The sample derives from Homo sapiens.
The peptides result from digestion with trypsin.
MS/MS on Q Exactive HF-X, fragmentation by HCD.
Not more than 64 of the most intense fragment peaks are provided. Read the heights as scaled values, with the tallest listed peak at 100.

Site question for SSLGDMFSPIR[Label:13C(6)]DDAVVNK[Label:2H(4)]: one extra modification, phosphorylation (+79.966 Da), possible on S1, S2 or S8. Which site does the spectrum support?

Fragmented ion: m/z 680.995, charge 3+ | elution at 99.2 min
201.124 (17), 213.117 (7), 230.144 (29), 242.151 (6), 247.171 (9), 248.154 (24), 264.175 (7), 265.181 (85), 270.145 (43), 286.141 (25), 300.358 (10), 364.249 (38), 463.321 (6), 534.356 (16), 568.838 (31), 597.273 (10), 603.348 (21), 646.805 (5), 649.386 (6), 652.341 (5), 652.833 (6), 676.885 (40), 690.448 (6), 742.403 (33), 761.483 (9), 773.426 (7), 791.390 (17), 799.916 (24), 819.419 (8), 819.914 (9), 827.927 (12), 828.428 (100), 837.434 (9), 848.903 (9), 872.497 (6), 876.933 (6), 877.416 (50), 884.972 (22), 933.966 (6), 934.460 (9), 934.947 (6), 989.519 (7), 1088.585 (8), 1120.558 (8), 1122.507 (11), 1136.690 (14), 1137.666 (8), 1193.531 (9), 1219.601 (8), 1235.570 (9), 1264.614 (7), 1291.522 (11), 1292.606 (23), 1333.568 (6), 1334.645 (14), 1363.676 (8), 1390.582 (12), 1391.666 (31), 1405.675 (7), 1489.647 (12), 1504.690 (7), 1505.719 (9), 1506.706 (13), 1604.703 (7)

The evidence from y13 2+ at 791.390, y14 2+ at 848.903 and y15 2+ at 877.416 fits S8 and not S2. The signal assigned to y13 2+ at 791.390, y14 2+ at 848.903 and y15 2+ at 877.416 is compatible with S8 and not with S1. The modification sits at S8, so the peptide is SSLGDMFS[Phospho]PIR[Label:13C(6)]DDAVVNK[Label:2H(4)].

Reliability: 99%
Ions assigned:
m/z 265.181: y2
m/z 364.249: y3
m/z 463.321: y4
m/z 534.356: y5
m/z 649.386: y6
m/z 568.838: y10 2+
m/z 652.341: y11 2+
m/z 791.390: y13 2+
m/z 848.903: y14 2+
m/z 877.416: y15 2+
m/z 933.966: y16 2+
m/z 247.171: y2-H2O
m/z 248.154: y2-NH3
m/z 603.348: y11-H3PO4 2+
m/z 676.885: y12-H3PO4 2+
m/z 742.403: y13-H3PO4 2+
m/z 799.916: y14-H3PO4 2+
m/z 828.428: y15-H3PO4 2+
m/z 884.972: y16-H3PO4 2+
m/z 270.145: b3-H2O
m/z 201.124: int. SL
m/z 286.141: int. LGD
m/z 934.460: y16 2+ M+1